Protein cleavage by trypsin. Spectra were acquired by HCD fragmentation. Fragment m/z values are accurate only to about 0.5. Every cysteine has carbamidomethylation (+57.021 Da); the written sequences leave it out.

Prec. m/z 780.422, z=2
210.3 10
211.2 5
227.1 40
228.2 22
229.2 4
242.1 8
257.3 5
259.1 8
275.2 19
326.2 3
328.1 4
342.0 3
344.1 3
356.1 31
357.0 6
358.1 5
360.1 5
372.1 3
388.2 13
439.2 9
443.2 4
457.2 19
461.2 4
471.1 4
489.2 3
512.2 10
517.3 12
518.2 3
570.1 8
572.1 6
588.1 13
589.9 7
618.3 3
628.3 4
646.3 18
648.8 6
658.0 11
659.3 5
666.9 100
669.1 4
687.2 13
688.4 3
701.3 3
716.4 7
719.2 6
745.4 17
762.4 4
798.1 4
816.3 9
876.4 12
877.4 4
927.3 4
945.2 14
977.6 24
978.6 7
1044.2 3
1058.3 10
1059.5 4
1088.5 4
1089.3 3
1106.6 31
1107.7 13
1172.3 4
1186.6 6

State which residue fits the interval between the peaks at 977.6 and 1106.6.
Delta = 129.0; match: glutamate (E) (residue mass 129.0).

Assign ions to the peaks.
  275.2 y2
  388.2 y3
  517.3 y4
  646.3 y5
  745.4 y6
  876.4 y7
  439.2 y7++
  977.6 y8
  1106.6 y9
  618.3 y10++
  666.9 y11++
  716.4 y12++
  628.3 y5-H2O
  1088.5 y9-H2O
  658.0 y11-H2O++
  518.2 y4 M+1
  877.4 y7 M+1
  978.6 y8 M+1
  1089.3 y9-H2O M+1
  1107.7 y9 M+1

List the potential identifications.
KVPEETMVEELKK [99%]

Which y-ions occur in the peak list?
y2, y3, y4, y5, y6, y7, y8, y9, y10, y11 and y12.

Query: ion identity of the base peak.
That's y11++ at m/z 666.9, in other words the last 11 residues (PEETMVEELKK), charge 2+.

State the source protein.
4-hydroxy-3-methylbut-2-en-1-yl diphosphate synthase (flavodoxin) (ispG, P54482), residues 338 to 350.